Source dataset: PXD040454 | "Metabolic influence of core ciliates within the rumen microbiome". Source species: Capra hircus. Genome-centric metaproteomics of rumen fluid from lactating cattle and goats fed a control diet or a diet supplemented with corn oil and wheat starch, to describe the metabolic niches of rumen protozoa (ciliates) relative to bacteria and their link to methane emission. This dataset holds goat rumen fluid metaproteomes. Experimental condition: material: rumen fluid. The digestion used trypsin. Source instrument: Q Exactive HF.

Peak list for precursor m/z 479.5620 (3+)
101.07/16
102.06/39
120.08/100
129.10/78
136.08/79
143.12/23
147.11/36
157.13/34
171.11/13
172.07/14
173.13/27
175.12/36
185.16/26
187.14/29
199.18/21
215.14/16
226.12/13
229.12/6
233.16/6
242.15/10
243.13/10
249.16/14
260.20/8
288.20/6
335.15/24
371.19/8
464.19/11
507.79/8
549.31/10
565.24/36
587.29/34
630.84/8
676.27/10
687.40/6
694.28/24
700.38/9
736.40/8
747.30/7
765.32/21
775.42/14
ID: AGLESTLAETEC(+57.02)R
How sure: near certain
Modified residues: carbamidomethylation on C12
Chemical formula: C57H97N17O24S
Theoretical neutral mass: 1435.6613 Da
Intensity explained: 27%
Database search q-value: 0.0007
Neutral mass: 1435.664 Da
Order not shown by the fragments: A1-L3, S5-L7
Fragment matches: {"101.07": "a2", "102.06": "immonium E", "175.12": "y1", "242.15": "b3", "335.15": "y2", "371.19": "b4", "464.19": "y3", "565.24": "y4", "676.27": "y5-H2O", "694.28": "y5", "747.30": "y6-H2O", "765.32": "y6"}